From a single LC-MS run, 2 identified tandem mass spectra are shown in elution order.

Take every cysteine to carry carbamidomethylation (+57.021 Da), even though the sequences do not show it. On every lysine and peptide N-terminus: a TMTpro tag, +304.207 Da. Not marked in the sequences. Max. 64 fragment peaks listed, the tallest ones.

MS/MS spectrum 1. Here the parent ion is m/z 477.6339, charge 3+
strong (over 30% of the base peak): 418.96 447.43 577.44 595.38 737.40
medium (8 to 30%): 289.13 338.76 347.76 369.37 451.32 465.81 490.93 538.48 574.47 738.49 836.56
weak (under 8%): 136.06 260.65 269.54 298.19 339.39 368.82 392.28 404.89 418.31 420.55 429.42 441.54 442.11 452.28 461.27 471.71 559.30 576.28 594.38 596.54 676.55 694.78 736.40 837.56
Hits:
* GVLYVGSK 99%
Chemical formula: C54[13C]14H113N11[15N]4O17; Cleavages seen: 5 of 7; Order not fixed by the main ion series: G1-L3
Fragment matches: imm(Y) 136.06, y3++ 298.19, y4-H2O++ 338.76, y4++ 347.76, b4++ 369.37, b5++ 418.96, y5++ 429.42, b6++ 447.43, y1 451.32, y1 13C 452.28, b7++ 490.93, y2 538.48, b3 574.47, y3 595.38, y3 13C 596.54, y4-H2O 676.55, b4 737.40, b4 13C 738.49, b5 836.56, b5 13C 837.56

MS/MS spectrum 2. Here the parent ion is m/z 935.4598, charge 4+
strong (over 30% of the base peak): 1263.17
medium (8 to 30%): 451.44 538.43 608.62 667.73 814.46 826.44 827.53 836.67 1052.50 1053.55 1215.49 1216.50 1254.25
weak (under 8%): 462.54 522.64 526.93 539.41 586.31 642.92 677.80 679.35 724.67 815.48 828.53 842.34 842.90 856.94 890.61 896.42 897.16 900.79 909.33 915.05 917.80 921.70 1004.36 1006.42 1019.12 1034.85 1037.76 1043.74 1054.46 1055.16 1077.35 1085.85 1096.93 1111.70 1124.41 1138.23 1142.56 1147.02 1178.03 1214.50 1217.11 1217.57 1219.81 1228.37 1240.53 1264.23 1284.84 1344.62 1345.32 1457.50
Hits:
* TICFPEYPGSNTYEDAAAYIQTQFESK 99%
Chemical formula: C156[13C]14H250N34[15N]4O54S; Cleavages seen: 9 of 26; Protein: Guanine nucleotide-binding protein G(o) subunit alpha (Gnao1, P18872); Location: 285-311; Order not fixed by the main ion series: T1-C3, P5-E6, P8-T12, Y13-Q21, T22-Q23, F24-E25
Fragment matches: y1 451.44, y2 538.43, y2 13C 539.41, b7++ 608.62, b3 679.35, y4 814.46, y4 13C 815.48, b4 826.44, b4 13C 827.53, b12++ 836.67, y6 1043.74, b6 1052.50, b6 13C 1053.55, b7 1215.49, b7 13C 1216.50

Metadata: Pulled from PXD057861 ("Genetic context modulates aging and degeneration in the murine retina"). Sample source (organism): Mus musculus. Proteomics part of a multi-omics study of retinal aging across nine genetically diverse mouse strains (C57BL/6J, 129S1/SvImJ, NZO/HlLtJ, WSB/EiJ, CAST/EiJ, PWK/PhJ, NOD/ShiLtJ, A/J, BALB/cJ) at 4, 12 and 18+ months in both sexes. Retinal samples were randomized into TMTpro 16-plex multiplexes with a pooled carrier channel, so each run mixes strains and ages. Recorded for this sample: material: retina; mixed conditions: nine mouse strains at 4, 12 and 18 months, both sexes, plus pooled carrier channel. Proteins were cut into peptides with trypsin. Recorded with CID fragmentation (instrument: Orbitrap Eclipse). Fragment m/z values are accurate only to about 0.5.